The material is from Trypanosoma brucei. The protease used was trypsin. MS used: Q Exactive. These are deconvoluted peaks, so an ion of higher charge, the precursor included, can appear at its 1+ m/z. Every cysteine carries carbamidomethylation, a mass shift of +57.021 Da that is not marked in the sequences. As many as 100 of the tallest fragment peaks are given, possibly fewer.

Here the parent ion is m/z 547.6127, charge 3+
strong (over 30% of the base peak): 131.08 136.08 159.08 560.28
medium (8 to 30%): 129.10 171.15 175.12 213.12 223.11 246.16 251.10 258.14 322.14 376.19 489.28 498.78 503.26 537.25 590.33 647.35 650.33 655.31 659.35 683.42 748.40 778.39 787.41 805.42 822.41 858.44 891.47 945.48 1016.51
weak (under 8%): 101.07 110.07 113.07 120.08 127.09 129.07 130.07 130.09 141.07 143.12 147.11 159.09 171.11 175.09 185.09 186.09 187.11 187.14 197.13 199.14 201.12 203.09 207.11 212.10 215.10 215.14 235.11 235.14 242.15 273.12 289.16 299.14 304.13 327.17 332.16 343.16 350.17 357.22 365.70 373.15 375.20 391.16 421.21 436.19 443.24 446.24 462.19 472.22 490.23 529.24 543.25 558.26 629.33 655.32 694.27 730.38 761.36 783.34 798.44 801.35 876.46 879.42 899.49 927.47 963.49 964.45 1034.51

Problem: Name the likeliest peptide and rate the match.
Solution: SAVVSYASAGTGTLSNR, high

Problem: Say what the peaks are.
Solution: [(101.07, "internal AG-CO"), (129.07, "internal AG"), (131.08, "a2"), (136.08, "Imm-Y"), (141.07, "b2-H2O"), (143.12, "internal AV-CO"), (159.08, "b2"), (171.11, "internal AV"), (171.15, "internal VV-CO"), (175.12, "y1"), (187.11, "internal VS"), (187.14, "internal TL-CO"), (197.13, "internal TL-H2O"), (199.14, "internal VV"), (201.12, "internal LS"), (207.11, "internal YA-CO"), (215.14, "internal TL"), (223.11, "internal SY-CO"), (235.11, "internal YA"), (251.10, "internal SY"), (258.14, "b3"), (289.16, "y2"), (304.13, "internal SYA-H2O"), (322.14, "internal SYA"), (332.16, "internal VSY-H2O"), (350.17, "internal VSY"), (357.22, "b4"), (365.70, "y7-H2O^2+"), (376.19, "y3"), (421.21, "internal VSYA"), (489.28, "y4"), (590.33, "y5"), (629.33, "y6-H2O"), (647.35, "y6"), (730.38, "y7-H2O"), (748.40, "y7"), (787.41, "y8-H2O"), (805.42, "y8"), (858.44, "y9-H2O"), (876.46, "y9"), (945.48, "y10-H2O"), (963.49, "y10"), (1016.51, "y11-H2O")]

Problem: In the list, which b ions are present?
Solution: b2, b3 and b4.

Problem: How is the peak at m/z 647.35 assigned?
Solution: The identity of the m/z 647.35 peak is y6: the last 6 residues (GTLSNR), charge 1+.

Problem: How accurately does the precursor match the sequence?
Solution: The deviation from the calculated m/z of 547.6128 is -0.2 ppm.